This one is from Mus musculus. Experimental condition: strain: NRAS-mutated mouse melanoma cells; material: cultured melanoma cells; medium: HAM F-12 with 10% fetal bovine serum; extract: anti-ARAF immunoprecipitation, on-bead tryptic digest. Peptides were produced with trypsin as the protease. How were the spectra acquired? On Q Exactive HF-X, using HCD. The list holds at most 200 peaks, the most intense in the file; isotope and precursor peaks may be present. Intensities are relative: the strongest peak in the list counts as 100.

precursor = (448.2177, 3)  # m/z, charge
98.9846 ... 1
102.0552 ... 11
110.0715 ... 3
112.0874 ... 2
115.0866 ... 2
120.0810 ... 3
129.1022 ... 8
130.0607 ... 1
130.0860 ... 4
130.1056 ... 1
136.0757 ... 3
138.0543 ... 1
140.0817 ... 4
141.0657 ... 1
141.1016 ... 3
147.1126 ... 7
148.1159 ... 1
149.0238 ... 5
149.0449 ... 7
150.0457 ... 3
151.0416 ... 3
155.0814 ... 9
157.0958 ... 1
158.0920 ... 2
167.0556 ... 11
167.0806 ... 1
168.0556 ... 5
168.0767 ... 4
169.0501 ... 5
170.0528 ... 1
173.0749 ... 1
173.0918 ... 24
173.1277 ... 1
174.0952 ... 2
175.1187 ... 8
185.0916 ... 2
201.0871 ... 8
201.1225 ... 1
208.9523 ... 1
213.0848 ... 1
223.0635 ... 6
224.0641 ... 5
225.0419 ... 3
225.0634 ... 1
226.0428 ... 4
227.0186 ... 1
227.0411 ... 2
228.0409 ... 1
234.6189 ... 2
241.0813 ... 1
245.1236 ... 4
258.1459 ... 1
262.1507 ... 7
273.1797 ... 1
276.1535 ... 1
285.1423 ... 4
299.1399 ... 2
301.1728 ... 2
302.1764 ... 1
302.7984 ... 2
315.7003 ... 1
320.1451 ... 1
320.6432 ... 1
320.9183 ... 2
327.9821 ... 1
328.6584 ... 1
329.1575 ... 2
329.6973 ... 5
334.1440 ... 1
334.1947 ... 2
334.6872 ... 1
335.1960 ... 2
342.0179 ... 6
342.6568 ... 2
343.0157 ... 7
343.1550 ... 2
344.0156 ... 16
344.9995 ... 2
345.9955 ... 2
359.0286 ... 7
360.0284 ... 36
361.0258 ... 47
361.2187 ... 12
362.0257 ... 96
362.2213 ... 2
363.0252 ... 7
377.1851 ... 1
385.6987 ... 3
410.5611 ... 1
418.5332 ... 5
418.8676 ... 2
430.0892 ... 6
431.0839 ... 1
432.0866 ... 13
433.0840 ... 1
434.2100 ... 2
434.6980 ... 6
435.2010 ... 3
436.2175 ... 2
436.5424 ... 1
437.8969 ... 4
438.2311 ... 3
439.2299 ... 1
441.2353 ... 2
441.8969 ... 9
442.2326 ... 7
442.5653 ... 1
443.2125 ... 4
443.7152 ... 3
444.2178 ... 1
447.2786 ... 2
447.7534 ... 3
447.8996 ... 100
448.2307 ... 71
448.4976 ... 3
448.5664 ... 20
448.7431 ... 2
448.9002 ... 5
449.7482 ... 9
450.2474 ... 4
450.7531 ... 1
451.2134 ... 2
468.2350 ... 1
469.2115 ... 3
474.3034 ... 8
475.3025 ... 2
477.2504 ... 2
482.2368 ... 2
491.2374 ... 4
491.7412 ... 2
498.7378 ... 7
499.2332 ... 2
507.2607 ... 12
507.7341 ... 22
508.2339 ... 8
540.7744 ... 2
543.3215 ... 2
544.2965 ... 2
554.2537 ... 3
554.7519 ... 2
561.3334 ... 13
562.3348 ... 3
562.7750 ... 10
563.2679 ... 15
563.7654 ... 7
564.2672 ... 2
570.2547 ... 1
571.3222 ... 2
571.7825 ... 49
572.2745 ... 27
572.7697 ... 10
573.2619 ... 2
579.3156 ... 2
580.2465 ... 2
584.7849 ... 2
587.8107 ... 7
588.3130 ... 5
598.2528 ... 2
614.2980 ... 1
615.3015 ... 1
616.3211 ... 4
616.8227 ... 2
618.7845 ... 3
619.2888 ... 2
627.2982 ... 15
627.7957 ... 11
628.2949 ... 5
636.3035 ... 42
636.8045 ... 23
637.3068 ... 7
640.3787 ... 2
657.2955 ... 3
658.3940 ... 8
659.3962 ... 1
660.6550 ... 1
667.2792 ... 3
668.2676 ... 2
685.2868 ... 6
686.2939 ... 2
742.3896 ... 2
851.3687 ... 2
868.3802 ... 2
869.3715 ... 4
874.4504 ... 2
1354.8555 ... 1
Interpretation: AEEDRYFREK
Reliability: 0.99
Chemical formula: C58H87N17O20
Monoisotopic mass: 1341.6313 Da
Share of listed intensity explained: 23%
Cleavages seen: 6 of 9
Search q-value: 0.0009
Neutral mass: 1341.631 Da
Fragment ions:
ion	m/z
imm(E)	102.06
imm(R-17)	112.09
imm(F)	120.08
y1-18	129.10
y1-17	130.09
y1-18 13C	130.11
imm(Y)	136.08
y1	147.11
y1 13C	148.12
a2	173.09
a2 13C	174.10
b2	201.09
y2-18	258.15
y2	276.15
internal DRY	435.20
y6-17^2	441.24
y7^2	507.26
y8-18^2	562.78
y8-17^2	563.27
y8-17^2 13C	563.77
y8-17^2 13C2	564.27
y8^2	571.78
y9-18^2	627.30
y9-18^2 13C	627.80
y9-18^2 13C2	628.29
y9^2	636.30
y9^2 13C	636.80
y9^2 13C2	637.31
y5	742.39